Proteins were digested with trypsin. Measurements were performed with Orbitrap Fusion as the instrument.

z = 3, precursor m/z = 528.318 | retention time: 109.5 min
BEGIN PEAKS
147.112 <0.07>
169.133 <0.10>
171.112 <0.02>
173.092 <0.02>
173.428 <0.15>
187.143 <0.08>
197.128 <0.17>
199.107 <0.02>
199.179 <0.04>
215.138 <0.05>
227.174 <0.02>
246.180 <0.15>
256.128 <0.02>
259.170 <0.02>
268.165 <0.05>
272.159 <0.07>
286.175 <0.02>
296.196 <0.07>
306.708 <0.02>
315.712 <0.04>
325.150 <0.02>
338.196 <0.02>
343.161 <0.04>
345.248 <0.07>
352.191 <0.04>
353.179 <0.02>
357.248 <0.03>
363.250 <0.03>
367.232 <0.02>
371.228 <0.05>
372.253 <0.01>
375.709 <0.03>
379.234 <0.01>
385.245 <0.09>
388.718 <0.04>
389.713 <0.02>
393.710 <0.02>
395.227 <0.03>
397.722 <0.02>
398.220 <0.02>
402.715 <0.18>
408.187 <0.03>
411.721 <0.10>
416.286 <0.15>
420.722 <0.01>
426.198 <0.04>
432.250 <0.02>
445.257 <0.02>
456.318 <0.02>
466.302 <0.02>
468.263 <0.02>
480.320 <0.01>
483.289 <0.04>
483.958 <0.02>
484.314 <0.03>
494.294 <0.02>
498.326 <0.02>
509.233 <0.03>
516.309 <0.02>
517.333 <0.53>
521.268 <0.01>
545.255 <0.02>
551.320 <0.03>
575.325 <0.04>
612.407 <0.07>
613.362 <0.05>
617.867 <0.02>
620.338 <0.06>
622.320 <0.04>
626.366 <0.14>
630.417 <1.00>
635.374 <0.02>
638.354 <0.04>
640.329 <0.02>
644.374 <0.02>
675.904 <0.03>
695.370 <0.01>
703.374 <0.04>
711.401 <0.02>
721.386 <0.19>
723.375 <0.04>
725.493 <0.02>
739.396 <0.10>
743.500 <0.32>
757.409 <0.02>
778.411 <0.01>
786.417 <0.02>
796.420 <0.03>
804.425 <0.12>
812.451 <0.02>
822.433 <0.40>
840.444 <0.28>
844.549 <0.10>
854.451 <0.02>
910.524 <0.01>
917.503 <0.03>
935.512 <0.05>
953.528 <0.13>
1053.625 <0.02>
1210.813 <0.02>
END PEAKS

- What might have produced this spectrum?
  1) VPVPTGSTTILTAVVK	0.99

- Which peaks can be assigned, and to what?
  {"147.11": "y1", "246.18": "y2", "345.25": "y3", "416.29": "y4", "517.33": "y5", "259.17": "y5 2+", "630.42": "y6", "315.71": "y6 2+", "743.50": "y7", "372.25": "y7 2+", "844.55": "y8", "644.37": "y13 2+", "197.13": "b2", "296.20": "b3", "494.29": "b5", "551.32": "b6", "638.35": "b7", "739.40": "b8", "840.44": "b9", "953.53": "b10", "612.41": "y6-H2O", "306.71": "y6-H2O 2+", "725.49": "y7-H2O", "363.25": "y7-H2O 2+", "635.37": "y13-H2O 2+", "620.34": "b7-H2O", "721.39": "b8-H2O", "822.43": "b9-H2O", "935.51": "b10-H2O", "169.13": "a2", "466.30": "a5", "711.40": "a8", "812.45": "a9", "171.11": "internal AV", "173.09": "internal TA", "187.14": "internal TI-CO", "199.11": "internal PT", "199.18": "internal IL-CO", "215.14": "internal TI", "227.17": "internal IL", "256.13": "internal PTG", "268.17": "internal LTA-H2O", "272.16": "internal TAV", "286.18": "internal LTA", "343.16": "internal PTGS", "371.23": "internal TAVV", "385.25": "internal LTAV", "395.23": "internal PVPT", "545.26": "internal PTGSTT"}

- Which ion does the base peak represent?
  At m/z 630.417: y6, corresponding to the last 6 residues (LTAVVK), charge 1+.

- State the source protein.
  Glyceraldehyde-3-phosphate dehydrogenase (gap, A0A3E2VDK0, Enterocloster citroniae), residues 242 to 257 (not unique: other genes encoding it, 3).